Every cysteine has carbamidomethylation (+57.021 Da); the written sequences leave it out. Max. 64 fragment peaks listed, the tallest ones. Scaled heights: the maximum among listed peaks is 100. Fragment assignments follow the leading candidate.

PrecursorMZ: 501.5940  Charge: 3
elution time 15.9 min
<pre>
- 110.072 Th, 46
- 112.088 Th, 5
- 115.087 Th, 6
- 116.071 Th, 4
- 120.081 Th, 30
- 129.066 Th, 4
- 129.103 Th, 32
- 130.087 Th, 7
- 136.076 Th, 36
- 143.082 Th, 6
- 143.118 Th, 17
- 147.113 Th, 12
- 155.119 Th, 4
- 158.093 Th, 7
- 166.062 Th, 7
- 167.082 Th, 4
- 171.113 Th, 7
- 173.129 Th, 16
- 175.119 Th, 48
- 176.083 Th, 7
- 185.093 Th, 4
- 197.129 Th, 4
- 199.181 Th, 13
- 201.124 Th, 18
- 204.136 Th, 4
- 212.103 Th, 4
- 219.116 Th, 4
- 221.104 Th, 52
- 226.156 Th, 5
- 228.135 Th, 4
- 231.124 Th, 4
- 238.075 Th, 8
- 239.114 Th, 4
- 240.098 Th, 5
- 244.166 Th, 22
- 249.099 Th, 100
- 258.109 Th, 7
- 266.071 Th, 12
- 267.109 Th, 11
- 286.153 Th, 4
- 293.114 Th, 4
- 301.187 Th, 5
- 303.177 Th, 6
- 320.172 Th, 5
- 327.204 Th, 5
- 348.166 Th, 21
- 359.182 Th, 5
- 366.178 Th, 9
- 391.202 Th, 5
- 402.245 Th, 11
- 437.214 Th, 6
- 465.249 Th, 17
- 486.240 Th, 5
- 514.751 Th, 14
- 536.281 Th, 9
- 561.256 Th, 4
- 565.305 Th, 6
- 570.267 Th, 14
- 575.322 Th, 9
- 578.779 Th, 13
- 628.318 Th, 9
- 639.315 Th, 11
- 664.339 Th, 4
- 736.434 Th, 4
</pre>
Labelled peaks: 147.11 y1, 244.17 y2, 391.20 y3, 639.32 y5, 267.11 b2, 366.18 b3, 465.25 b4, 536.28 b5, 664.34 b6, 129.10 y1-H2O, 130.09 y1-NH3, 226.16 y2-H2O, 327.20 y3-CH4SO, 575.32 y5-CH4SO, 249.10 b2-H2O, 348.17 b3-H2O, 239.11 a2, 110.07 imm. H, 120.08 imm. F
Matches:
* HEVVAQTVTFM(+15.99)PK	almost certain
Mass error: +0.2 ppm
Matched intensity: 45%
Bonds covered: 9 of 12
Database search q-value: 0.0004
Protein match: Single-stranded DNA-binding protein (ssb, A0A0K2G806)
Residues the ladder does not order: H1-E2, T7-V8, T9-F10

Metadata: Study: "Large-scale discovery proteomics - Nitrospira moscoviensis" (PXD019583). Sample species: Nitrospira moscoviensis. Recorded for this sample: strain: M-1; genome: NZ_CP011801.1; material: cells; medium: NOB mineral salts medium with nitrite; setting: membrane bioreactor, steady state; extract: membrane protein fraction (DDM solubilised). The peptides result from digestion with trypsin. The measurements were made on Q Exactive.